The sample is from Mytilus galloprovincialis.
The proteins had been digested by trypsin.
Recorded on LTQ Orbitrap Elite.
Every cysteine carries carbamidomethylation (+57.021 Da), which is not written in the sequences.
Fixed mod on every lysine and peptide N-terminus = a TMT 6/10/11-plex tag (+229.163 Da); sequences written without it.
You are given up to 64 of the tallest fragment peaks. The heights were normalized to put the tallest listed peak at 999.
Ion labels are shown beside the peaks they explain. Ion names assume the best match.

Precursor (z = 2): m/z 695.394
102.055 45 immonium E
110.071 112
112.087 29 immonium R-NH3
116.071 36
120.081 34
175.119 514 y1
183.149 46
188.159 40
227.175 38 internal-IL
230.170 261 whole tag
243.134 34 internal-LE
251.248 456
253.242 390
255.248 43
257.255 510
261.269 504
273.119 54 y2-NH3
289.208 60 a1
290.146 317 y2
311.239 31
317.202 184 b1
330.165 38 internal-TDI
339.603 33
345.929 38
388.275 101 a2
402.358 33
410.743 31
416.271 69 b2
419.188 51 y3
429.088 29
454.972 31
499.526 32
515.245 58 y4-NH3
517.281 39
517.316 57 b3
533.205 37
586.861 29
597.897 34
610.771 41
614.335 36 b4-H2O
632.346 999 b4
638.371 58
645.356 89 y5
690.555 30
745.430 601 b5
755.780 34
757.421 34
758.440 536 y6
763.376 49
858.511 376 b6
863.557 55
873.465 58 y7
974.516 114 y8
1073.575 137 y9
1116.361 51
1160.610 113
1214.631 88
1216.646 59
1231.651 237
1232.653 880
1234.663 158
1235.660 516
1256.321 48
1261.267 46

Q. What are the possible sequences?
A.
1) SVTDILLEDR | 99%